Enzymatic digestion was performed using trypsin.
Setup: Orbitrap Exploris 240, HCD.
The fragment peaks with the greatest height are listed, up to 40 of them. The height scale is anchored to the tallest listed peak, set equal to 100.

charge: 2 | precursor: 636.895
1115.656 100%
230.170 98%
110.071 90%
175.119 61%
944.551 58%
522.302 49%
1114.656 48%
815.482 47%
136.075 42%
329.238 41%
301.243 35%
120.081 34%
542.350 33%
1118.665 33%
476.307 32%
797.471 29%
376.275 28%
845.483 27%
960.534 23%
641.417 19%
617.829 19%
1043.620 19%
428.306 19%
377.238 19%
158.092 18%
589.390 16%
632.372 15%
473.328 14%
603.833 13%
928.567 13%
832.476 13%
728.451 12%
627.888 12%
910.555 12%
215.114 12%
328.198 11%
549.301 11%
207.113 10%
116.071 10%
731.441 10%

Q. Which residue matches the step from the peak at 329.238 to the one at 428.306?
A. For a gap of 99.068, the match is valine (V), with residue mass 99.068.

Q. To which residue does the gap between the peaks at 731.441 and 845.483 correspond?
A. Between the peaks lies a gap of 114.042, matching asparagine (N), for which the residue mass is 114.043.

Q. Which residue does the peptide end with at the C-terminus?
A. Arginine, symbol R.

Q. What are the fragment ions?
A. y1 (175.12); y6 (632.37); y7 (731.44); y8 (845.48); y9 (944.55); b1 (329.24); b2 (428.31); b3 (542.35); b4 (641.42); b5 (728.45); b6 (815.48); b7 (928.57); y1-NH3 (158.09); y2-NH3 (215.11); y3-NH3 (328.20); b6-H2O (797.47); b7-H2O (910.56); a1 (301.24); parent-H2O²⁺ (627.89); tag ion (230.17)

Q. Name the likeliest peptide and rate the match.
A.
#1 [TMT6plex]-VVNVSSILGR (prob. 99%)
Looks chimeric with: [TMT6plex]-FVLQDGAHHMVDSNEISFIR (4+), giving b2 (476.31); y4 (522.30); b3 (589.39); b5 (832.48); b7 (960.53)